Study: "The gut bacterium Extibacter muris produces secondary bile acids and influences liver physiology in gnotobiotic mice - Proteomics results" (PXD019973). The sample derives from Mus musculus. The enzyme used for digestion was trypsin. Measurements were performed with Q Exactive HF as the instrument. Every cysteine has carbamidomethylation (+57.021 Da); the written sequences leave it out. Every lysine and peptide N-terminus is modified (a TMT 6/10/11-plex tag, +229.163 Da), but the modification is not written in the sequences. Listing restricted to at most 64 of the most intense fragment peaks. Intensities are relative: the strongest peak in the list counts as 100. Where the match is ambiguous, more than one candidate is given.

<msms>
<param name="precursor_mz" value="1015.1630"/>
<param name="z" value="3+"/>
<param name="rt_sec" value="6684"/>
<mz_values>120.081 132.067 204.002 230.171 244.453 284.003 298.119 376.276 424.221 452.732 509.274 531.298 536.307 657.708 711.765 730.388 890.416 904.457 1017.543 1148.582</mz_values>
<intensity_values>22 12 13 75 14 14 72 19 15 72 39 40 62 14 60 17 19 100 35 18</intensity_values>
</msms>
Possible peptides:
1) VSDTGSAGLMLVEFFAPW(ox)CGHCK (50%)
2) VSDTGSAGLM(ox)LVEFFAPWCGHCK (35%)
3) VSDTGSAGLMLVEFFAP(ox)WCGHCK (5%)
Observed mass: 3042.467 Da
Peak identities for the leading candidate:
| m/z | ion |
|---|---|
| 120.081 | Imm-F |
| 230.171 | tag ion |
| 376.276 | y1 |
| 531.298 | b3 |
| 536.307 | y2 |
| 730.388 | y4 |
| 890.416 | y5 |
| 904.457 | b8 |
| 1017.543 | b9 |
| 1148.582 | b10 |